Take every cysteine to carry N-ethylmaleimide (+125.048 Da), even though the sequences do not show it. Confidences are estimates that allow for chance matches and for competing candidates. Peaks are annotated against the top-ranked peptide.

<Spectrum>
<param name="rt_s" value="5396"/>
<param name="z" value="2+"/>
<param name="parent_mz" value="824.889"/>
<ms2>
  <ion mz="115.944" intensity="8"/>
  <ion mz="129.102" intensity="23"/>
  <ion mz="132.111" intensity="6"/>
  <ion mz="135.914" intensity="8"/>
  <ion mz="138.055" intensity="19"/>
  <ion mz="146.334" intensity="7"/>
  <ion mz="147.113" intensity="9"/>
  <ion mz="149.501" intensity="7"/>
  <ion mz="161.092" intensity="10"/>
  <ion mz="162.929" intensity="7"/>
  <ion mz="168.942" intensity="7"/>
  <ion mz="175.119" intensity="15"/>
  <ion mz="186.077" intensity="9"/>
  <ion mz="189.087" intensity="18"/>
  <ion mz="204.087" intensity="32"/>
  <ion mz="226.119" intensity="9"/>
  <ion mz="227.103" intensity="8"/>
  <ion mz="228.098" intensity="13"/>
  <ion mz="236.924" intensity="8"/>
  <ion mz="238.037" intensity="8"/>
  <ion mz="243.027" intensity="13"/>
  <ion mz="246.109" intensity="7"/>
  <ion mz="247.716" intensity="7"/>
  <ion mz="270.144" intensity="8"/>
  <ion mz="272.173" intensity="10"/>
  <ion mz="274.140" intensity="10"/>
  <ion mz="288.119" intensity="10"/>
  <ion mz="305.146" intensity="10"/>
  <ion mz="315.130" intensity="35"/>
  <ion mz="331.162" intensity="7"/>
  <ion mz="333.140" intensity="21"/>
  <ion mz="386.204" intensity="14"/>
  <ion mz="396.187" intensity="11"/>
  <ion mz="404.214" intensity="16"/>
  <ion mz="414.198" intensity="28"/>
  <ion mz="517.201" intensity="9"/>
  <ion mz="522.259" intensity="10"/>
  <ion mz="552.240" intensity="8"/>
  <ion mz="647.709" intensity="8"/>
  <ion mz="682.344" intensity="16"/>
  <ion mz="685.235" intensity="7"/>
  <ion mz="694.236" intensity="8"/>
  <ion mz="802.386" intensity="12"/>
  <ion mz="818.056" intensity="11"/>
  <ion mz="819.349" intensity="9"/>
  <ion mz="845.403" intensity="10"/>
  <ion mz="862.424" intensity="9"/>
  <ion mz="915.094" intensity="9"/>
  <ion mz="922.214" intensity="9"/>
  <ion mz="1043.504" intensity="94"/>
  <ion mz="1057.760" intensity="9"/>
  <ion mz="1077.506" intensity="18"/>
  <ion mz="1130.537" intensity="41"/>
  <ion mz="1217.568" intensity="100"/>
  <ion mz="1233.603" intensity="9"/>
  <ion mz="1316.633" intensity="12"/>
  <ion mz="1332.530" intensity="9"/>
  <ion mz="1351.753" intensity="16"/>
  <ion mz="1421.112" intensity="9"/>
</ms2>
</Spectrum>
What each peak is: 147.11 y1 +K, 682.34 y6, 845.40 y7 +Y, 1043.50 y9 +PT, 522.26 y9++, 1130.54 y10 +S, 1217.57 y11 +S, 1316.63 y12 +V, 189.09 b2 +TS, 246.11 b3 +G, 333.14 b4 +S, 129.10 y1-H2O, 228.10 b3-H2O, 315.13 b4-H2O, 414.20 b5-H2O, 161.09 a2, 305.15 a4, 274.14 int. SVS, 288.12 int. TGE, 331.16 int. SGSV
Assignment: TSGSVSSPTYTTGEFK (0.99)
Monoisotopic mass: 1647.7628 Da | Intensity explained: 54% | Bond coverage: 9 of 15 | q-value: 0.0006 | Source protein: Oxysterol-binding protein (Osbp, O18397)

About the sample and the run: The sample under study is from Drosophila melanogaster. Recorded for this sample: strain: S2R+; material: cells; genotype: control knockdown (lacZ dsRNA). The proteins had been digested by trypsin. MS/MS on Q Exactive Plus, fragmentation by HCD.